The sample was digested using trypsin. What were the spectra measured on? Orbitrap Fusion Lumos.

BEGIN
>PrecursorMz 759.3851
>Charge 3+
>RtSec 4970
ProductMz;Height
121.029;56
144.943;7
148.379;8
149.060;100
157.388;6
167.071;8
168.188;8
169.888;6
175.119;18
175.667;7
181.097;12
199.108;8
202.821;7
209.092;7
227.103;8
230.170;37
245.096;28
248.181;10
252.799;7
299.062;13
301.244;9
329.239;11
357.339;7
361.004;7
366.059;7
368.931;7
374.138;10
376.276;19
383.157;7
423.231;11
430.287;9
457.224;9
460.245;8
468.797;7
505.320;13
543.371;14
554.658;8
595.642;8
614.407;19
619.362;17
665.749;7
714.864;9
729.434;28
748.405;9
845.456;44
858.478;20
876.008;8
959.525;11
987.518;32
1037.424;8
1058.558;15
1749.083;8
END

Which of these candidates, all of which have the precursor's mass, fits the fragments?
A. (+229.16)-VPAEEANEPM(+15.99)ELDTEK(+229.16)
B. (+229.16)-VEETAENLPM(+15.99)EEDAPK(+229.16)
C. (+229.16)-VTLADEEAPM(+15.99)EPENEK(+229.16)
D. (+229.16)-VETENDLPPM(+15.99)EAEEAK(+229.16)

Answer: C, (+229.16)-VTLADEEAPM(+15.99)EPENEK(+229.16). Matched b and y ions by option: 3 for A, 2 for B, 14 for C and 2 for D.

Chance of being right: 99%
Ion assignments:
* 230.170 = intact tag
* 301.244 = a1
* 329.239 = b1
* 374.138 = PM(+15.99)E internal
* 376.276 = y1
* 423.231 = y5++
* 430.287 = b2
* 505.320 = y2
* 543.371 = b3
* 614.407 = b4
* 619.362 = y3
* 729.434 = b5
* 748.405 = y4
* 845.456 = y5
* 858.478 = b6
* 959.525 = a7
* 987.518 = b7
* 1058.558 = b8